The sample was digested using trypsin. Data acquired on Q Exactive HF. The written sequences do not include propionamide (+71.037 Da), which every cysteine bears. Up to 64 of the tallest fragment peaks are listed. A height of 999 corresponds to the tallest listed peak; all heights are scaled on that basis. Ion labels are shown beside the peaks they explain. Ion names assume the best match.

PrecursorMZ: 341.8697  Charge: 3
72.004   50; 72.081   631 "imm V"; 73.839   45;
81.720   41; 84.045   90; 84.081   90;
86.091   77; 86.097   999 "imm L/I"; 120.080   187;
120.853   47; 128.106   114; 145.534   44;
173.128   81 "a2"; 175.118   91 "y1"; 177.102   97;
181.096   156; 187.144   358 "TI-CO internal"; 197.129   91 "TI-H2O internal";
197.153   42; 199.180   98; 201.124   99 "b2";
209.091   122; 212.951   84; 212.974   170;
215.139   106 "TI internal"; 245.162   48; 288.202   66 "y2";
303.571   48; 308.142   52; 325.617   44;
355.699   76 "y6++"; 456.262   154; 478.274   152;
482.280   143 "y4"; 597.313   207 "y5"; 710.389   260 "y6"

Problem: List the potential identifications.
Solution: VTILDGHLR (confident)

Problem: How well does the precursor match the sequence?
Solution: Error 0.0 ppm vs. calculated m/z 341.8697.